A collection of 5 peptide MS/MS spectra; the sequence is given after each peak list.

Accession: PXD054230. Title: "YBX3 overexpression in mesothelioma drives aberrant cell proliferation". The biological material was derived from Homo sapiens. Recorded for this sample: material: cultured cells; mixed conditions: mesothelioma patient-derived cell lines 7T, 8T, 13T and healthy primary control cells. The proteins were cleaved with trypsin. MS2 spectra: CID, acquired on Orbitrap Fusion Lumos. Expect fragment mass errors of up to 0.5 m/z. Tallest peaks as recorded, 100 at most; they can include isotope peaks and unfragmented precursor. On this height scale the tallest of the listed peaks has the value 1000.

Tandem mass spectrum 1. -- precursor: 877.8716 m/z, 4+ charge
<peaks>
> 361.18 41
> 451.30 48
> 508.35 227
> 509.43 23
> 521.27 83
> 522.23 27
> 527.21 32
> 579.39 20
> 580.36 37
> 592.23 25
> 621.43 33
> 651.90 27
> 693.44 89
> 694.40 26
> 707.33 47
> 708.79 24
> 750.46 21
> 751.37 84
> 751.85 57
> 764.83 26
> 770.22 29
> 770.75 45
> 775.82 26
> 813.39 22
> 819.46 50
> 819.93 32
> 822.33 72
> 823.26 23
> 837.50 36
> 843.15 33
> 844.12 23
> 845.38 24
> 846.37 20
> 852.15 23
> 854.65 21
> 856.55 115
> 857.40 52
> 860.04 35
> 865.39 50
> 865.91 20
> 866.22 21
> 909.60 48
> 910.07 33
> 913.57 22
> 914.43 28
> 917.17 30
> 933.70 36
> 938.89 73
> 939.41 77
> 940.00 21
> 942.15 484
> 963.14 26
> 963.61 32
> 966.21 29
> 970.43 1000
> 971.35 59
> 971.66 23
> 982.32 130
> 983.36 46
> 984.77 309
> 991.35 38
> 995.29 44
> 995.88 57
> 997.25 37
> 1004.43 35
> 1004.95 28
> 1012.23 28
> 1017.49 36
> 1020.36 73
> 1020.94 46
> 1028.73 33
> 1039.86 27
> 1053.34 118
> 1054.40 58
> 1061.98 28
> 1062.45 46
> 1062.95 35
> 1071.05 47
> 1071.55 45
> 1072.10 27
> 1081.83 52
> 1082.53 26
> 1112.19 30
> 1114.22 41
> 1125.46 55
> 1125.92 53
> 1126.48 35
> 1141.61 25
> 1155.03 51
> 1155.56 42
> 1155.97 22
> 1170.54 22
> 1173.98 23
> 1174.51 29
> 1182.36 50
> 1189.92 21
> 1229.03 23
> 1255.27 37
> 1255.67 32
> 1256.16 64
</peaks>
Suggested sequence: (tmtpro)-QFLYGGC(cam)EGNANNFYTWEAC(cam)DDAC(cam)WR
Estimated confidence: 0.99
Ions assigned: 361.18 y2, 521.27 y3, 592.23 y4, 707.33 y5, 822.33 y6, 982.32 y7, 1053.34 y8, 1182.36 y9, 580.36 b2, 693.44 b3, 913.57 b5, 970.43 b6, 751.37 b11++, 856.55 b4 or b13-H2O++, 522.23 y3 13C, 694.40 b3 13C, 823.26 y6 13C, 971.35 b6 13C, 983.36 y7 13C, 1054.40 y8 13C

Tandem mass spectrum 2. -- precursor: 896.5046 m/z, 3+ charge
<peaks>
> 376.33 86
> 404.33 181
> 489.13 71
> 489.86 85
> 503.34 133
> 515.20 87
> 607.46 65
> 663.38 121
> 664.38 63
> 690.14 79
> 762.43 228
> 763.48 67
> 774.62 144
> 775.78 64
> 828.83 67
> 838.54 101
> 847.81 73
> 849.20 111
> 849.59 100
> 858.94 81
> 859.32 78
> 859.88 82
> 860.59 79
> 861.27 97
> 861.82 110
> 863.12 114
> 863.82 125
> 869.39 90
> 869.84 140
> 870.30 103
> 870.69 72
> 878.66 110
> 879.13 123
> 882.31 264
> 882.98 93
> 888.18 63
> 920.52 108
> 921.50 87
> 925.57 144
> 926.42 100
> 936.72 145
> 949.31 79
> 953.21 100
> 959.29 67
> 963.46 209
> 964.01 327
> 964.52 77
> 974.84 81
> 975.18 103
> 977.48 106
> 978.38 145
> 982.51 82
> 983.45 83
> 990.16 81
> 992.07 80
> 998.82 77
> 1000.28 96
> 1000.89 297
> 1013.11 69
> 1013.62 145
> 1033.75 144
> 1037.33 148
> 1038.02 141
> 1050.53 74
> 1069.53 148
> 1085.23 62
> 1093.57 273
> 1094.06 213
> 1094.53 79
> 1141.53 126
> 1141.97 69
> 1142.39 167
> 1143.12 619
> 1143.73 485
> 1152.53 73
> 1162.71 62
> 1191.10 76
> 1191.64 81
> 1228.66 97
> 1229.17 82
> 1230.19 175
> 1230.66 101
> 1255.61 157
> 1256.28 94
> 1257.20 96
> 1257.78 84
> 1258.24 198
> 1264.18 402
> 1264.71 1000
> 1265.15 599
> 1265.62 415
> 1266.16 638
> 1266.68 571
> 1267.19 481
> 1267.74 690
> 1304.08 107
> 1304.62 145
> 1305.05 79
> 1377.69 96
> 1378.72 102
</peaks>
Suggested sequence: (tmtpro)-VVC(cam)VYGGTGISEQIAELK(tmtpro)R
Estimated confidence: 0.99
Ions assigned: 607.46 y2, 849.59 y4, 920.52 y5, 1033.75 y6, 1377.69 y9, 774.62 y11++, 882.31 y14++, 964.01 y15++, 1013.11 y16++, 404.33 b1, 503.34 b2, 663.38 b3, 762.43 b4, 925.57 b5, 982.51 b6, 1257.20 b18++, 1143.73 y7-H2O, 376.33 a1, 664.38 b3 13C, 763.48 b4 13C, 926.42 b5 13C, 1378.72 y9 13C

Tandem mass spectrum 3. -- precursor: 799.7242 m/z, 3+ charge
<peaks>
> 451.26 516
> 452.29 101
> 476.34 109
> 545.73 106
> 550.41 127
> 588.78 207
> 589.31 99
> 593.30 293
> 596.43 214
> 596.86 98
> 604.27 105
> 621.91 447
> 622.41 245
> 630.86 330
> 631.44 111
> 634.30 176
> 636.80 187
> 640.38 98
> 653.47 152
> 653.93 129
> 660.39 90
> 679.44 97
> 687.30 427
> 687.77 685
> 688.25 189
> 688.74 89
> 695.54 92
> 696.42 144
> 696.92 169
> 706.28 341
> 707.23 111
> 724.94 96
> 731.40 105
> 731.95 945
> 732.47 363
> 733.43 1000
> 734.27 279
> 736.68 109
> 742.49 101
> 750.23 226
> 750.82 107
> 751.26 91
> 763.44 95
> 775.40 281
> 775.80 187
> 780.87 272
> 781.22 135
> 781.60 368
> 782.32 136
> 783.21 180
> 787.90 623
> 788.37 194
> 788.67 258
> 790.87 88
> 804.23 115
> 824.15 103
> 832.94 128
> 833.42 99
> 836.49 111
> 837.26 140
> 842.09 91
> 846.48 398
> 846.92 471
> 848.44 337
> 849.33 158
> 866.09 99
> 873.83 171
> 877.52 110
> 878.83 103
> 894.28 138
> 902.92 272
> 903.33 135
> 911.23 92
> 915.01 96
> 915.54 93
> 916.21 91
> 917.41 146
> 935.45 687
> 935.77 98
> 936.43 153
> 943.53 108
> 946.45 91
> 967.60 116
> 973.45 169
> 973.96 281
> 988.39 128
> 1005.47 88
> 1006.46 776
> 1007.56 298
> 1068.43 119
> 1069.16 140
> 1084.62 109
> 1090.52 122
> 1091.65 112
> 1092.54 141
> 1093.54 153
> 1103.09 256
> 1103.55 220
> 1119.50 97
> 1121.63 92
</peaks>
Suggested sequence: (tmtpro)-QSDQINWESWLLEDSSR
Estimated confidence: 0.90
Ions assigned: 593.30 y5, 706.28 y6, 1005.47 y8, 1092.54 y9, 763.44 b4, 653.47 b8++, 696.92 b9++, 846.92 b11++, 902.92 b12++, 967.60 b13++, 707.23 y6 13C

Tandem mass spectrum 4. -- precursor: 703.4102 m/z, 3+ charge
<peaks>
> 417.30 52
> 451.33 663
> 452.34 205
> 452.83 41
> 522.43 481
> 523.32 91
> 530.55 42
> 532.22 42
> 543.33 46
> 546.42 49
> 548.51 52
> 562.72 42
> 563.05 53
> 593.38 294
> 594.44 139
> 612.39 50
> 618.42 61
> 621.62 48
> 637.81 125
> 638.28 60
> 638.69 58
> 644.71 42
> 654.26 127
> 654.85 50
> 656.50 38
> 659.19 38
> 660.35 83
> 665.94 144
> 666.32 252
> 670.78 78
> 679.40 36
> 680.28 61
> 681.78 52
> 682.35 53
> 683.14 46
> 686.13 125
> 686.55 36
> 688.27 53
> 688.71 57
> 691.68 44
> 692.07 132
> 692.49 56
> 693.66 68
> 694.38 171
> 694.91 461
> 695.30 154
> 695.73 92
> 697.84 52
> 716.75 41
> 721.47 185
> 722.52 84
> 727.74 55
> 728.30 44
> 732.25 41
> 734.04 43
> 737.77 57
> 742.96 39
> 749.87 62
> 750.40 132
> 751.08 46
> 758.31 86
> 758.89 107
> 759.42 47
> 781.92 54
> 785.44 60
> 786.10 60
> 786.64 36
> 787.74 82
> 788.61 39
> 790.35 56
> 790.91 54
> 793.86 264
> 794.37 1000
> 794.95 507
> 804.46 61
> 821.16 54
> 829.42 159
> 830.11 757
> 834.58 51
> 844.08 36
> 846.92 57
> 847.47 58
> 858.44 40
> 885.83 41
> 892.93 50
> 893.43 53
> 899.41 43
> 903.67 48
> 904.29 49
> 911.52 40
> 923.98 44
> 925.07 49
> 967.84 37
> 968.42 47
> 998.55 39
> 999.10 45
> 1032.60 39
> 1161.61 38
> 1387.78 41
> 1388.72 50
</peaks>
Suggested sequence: (tmtpro)-SLLGEVEQNLQAAK(tmtpro)
Estimated confidence: 0.99
Ions assigned: 451.33 y1, 522.43 y2, 593.38 y3, 721.47 y4, 834.58 y5, 618.42 b3, 804.46 b5, 903.67 b6, 1032.60 b7, 637.81 b9++, 1387.78 b10, 694.38 b10++, 758.89 b11++, 794.37 b12++, 829.42 b13++, 452.34 y1 13C, 523.32 y2 13C, 594.44 y3 13C, 722.52 y4 13C

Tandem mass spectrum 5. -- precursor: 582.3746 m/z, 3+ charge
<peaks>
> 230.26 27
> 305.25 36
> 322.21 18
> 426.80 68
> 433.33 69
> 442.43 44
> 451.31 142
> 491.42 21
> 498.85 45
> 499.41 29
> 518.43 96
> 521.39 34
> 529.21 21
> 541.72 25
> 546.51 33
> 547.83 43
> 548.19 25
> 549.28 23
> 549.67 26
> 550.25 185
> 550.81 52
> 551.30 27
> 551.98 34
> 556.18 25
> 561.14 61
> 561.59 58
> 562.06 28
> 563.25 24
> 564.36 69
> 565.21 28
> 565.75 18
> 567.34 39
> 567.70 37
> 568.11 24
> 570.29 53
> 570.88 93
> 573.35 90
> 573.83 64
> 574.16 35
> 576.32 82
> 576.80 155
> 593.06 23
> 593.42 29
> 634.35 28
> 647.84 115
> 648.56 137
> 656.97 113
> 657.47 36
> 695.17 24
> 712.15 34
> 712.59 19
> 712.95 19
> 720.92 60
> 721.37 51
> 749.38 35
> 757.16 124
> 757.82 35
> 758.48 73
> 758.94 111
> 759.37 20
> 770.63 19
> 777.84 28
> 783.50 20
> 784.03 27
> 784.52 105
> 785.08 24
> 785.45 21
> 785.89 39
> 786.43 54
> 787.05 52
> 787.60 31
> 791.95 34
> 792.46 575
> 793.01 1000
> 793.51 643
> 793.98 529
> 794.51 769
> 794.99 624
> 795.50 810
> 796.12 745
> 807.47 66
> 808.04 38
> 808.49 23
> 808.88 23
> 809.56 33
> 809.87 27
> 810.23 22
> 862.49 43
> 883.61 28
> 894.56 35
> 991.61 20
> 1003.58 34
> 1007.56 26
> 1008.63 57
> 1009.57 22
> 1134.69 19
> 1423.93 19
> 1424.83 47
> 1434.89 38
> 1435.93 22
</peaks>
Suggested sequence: (tmtpro)-QQSTLK(tmtpro)K(tmtpro)
Estimated confidence: 0.90
Ions assigned: 451.31 y1, 883.61 y2, 549.67 y4++, 593.06 y5++, 656.97 y6++, 749.38 b4, 862.49 b5, 647.84 b6++ or y6-H2O++, 576.80 p-H2O+++